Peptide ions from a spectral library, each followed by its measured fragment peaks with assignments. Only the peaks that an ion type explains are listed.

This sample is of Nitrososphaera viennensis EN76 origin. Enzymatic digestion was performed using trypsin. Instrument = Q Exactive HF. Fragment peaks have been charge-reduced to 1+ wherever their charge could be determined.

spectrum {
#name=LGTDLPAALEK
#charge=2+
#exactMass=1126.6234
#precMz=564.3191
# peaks
84.045(4) "imm. E-H2O"
84.081(8) "imm. K-NH3"
86.097(100) "imm. L/I"
88.040(4) "imm. D"
102.055(3) "imm. E"
129.102(12) "y1-H2O"
141.066(4) "internal GT-H2O"
143.118(7) "a2"
147.112(11) "y1"
159.076(3) "internal GT"
169.097(3) "internal PA"
171.113(18) "b2"
199.071(6) "internal TD-H2O"
201.123(3) "internal DL-CO"
217.081(9) "internal TD"
229.117(4) "internal DL"
240.134(10) "internal PAA"
256.092(6) "internal GTD-H2O"
272.160(6) "b3"
274.103(6) "internal GTD"
276.155(5) "y2"
353.218(5) "internal LPAA"
369.176(11) "b4-H2O"
387.186(9) "b4"
389.239(8) "y3"
460.276(6) "y4"
482.259(13) "b5-H2O"
531.311(8) "y5"
555.311(11) "precursor-H2O^2"
628.366(82) "y6"
741.449(18) "y7"
856.472(14) "y8"
957.516(5) "y9"
996.534(21) "y10-H2O"
1014.541(23) "y10"
}
Chance of being right: 99%

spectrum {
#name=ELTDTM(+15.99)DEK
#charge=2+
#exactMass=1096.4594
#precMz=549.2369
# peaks
129.102(32) "y1-H2O"
130.086(11) "y1-NH3"
147.113(23) "y1"
215.139(100) "a2"
225.124(12) "b2-H2O"
243.134(14) "b2"
276.156(33) "y2"
326.171(17) "b3-H2O"
391.183(18) "y3"
419.168(27) "y7-H2O^2"
538.220(11) "y4"
575.269(11) "y5-CH4SO"
639.266(75) "y5"
690.293(16) "y6-CH4SO"
736.281(15) "y6-H2O"
754.290(58) "y6"
791.338(36) "y7-CH4SO"
855.340(86) "y7"
}
Chance of being right: 99%

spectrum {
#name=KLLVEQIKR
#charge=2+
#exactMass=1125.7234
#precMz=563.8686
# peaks
84.045(22) "imm. E-H2O"
84.081(63) "imm. K-NH3"
86.097(42) "imm. L/I"
101.071(6) "imm. Q"
101.108(11) "a1"
102.055(34) "imm. E"
175.119(26) "y1"
225.160(5) "b2-NH3"
242.186(8) "b2"
337.260(5) "b3-H2O"
355.269(6) "b3"
544.355(7) "y4"
555.354(11) "precursor-NH3^2"
673.398(31) "y5"
772.466(46) "y6"
885.550(93) "y7"
998.634(48) "y8"
1126.727(100) "precursor"
}
Chance of being right: 99%